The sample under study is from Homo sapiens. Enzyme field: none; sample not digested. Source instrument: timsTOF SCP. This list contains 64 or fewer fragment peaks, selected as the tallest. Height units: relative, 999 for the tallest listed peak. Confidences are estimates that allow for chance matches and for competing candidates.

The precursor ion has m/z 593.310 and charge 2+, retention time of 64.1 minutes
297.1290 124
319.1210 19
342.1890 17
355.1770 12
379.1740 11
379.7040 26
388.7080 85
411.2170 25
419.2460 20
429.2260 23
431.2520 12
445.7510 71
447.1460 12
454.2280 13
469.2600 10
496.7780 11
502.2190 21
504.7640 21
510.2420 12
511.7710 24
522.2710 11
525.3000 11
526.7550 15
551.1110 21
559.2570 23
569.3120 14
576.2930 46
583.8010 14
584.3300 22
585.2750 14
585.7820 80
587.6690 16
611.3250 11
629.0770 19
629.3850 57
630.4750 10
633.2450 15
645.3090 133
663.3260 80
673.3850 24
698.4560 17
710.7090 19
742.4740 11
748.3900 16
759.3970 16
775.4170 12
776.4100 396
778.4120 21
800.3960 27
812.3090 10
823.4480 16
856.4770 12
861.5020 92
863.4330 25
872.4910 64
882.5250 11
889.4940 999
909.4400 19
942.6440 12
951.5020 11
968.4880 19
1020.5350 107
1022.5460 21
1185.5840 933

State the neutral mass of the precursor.
Applying (m/z − 1.00728) × 2 yields 1184.605 Da.

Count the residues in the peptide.
Residue count: 10.

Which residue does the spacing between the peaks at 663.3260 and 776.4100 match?
The gap equals 113.0840 and corresponds to leucine or isoleucine (L/I), which has a residue mass of 113.0841.

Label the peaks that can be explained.
297.1290 -> y2 +MF | 342.1890 -> b3 +RQG | 429.2260 -> b4 +S | 576.2930 -> b5 +F | 663.3260 -> b6 +S | 776.4100 -> b7 +L | 388.7080 -> b7++ | 889.4940 -> b8 +L | 1020.5350 -> b9 +M | 411.2170 -> b4-H2O | 645.3090 -> b6-H2O | 379.7040 -> b7-H2O++ | 861.5020 -> a8

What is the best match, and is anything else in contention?
RQGSFSLLMF
ID confidence: very strong, 99%